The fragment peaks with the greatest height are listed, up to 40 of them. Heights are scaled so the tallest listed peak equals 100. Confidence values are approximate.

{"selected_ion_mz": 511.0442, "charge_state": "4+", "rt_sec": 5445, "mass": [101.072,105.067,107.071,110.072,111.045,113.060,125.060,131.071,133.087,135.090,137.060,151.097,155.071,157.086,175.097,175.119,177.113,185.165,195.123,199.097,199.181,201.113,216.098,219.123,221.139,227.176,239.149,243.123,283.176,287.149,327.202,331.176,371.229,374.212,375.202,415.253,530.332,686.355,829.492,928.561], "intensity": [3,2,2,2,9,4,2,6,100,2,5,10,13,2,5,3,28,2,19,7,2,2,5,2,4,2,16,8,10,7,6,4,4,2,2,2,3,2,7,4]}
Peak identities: {"immonium Q": 101.07, "y1": 175.12, "a2": 199.18, "b2": 227.18, "b3": 374.21, "y6^2+": 415.25, "y4": 530.33, "b6": 686.36, "y6": 829.49, "y7": 928.56}
Putative peptide: LLM(+15.99)PSQLVSQVGK(+114.04)ELLR 0.90
Modified residues: oxidation on M3 and a diglycine remnant of ubiquitin on K13; Precursor error: +3.7 ppm; Protein match: DNA damage-inducible transcript 4 protein (DDIT4, Q9NX09); Location: 117-133; Organism: Homo sapiens; Order not shown by the fragments: P4-Q6, L7-Q10, G12-K13, E14-L16

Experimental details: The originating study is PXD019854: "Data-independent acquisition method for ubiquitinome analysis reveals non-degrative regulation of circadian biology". The biological material was derived from Homo sapiens. Conditions of this sample: strain: U2OS; material: cells; treatment: MG132 (proteasome inhibitor); dose: 10 µM; time: 4 h; medium: DMEM with 10% fetal bovine serum; extract: diGly (K-ε-GG) antibody enrichment; fraction: pool P2. Digestion enzyme: trypsin. The peptide ions were fragmented by HCD; the mass spectrometer was Q Exactive.